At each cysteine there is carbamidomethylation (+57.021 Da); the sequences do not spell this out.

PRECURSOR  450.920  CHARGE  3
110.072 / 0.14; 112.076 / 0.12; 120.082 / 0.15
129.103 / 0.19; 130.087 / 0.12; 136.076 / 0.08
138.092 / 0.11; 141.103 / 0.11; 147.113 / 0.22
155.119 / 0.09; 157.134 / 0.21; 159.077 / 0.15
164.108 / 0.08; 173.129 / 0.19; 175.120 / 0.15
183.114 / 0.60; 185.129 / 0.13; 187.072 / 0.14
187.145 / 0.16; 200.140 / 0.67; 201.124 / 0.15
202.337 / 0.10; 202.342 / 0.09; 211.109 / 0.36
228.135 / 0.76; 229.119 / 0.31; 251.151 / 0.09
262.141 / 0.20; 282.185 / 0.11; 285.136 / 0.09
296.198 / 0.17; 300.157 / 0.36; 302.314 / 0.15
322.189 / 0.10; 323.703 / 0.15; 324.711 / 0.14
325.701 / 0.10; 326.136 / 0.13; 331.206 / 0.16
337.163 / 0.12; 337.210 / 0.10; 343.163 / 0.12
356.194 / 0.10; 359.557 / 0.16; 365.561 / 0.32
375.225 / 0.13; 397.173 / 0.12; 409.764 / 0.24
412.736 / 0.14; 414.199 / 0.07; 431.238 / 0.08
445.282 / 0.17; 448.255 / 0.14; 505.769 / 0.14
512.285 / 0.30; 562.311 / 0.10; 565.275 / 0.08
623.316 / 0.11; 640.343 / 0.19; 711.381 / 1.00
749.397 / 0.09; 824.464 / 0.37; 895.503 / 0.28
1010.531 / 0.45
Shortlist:
* LNLDALAQHLDK - 0.99
Modified residues: none; Formula: C59H99N17O19; Calculated monoisotopic mass: 1349.7303 Da; Intensity explained: 63%; Observed mass: 1349.738 Da; Order not fixed by the main ion series: L1-N2
Fragment ions:
110.072 imm(H)
129.103 y1-H2O
130.087 y1-NH3
147.113 y1
157.134 internal AL-CO
159.077 internal DA-CO
185.129 internal AL
187.072 internal DA
200.140 a2
201.124 internal LD-CO
211.109 b2-NH3
228.135 b2
229.119 internal LD
251.151 internal HL
262.141 y2
300.157 internal LDA
337.163 internal AQH
343.163 internal NLD
356.194 y6²⁺
375.225 y3
412.736 y7²⁺
414.199 internal NLDA
448.255 y8²⁺
505.769 y9²⁺
512.285 y4
562.311 y10²⁺
623.316 y5-NH3
640.343 y5
711.381 y6
824.464 y7
895.503 y8
1010.531 y9

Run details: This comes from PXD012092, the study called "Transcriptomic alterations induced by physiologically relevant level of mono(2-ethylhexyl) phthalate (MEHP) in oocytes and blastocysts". Species of origin: Bos taurus. Recorded for this sample: material: in vitro matured oocytes (pool of 200). The proteins underwent trypsin digestion. Source instrument: Q Exactive.